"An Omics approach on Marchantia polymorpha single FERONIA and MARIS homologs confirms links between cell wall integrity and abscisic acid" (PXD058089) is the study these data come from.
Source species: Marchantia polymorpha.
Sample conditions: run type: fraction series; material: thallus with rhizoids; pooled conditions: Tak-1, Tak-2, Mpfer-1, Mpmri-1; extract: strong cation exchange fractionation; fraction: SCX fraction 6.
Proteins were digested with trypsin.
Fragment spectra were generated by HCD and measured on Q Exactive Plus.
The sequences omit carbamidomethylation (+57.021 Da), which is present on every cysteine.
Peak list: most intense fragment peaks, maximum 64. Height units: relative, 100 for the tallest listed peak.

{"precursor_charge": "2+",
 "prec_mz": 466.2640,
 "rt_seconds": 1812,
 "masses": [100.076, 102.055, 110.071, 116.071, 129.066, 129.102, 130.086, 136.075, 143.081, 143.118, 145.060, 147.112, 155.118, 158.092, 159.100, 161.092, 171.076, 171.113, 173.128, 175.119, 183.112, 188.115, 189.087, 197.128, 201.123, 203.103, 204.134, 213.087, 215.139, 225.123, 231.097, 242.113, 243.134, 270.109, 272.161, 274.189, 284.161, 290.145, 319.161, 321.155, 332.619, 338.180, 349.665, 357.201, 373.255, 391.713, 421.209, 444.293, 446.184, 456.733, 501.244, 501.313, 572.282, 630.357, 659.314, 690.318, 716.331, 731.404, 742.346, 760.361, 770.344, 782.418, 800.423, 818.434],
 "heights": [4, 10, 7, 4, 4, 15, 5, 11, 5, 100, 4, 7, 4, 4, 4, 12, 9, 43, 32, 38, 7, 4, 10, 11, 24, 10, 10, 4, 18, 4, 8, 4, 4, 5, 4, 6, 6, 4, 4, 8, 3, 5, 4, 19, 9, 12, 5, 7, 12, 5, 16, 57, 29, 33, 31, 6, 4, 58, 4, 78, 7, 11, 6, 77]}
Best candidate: ISTEGAVVR
Estimated probability: 99%
Formula: C39H70N12O14
Bond coverage: 8 of 8
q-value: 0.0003
Observed mass: 930.513 Da
Order not shown by the fragments: none
Peak assignments: imm E = 102.055, y(1)-NH3 = 158.092, a(2) = 173.128, y(1) = 175.119, b(2)-H2O = 183.112, b(2) = 201.123, y(2) = 274.189, b(3)-H2O = 284.161, y(7)-H2O++ = 357.201, y(3) = 373.255, y(4) = 444.293, y(5) = 501.313, y(6) = 630.357, y(7) = 731.404, y(8)-H2O = 800.423, y(8) = 818.434
Likely also present: AVTSAYYR, charge 2, m/z 465.74; its peaks: b(2) = 171.113, b(3) = 272.161, y(2) = 338.180, y(3) = 501.244, y(4) = 572.282, y(5) = 659.314, y(6) = 760.361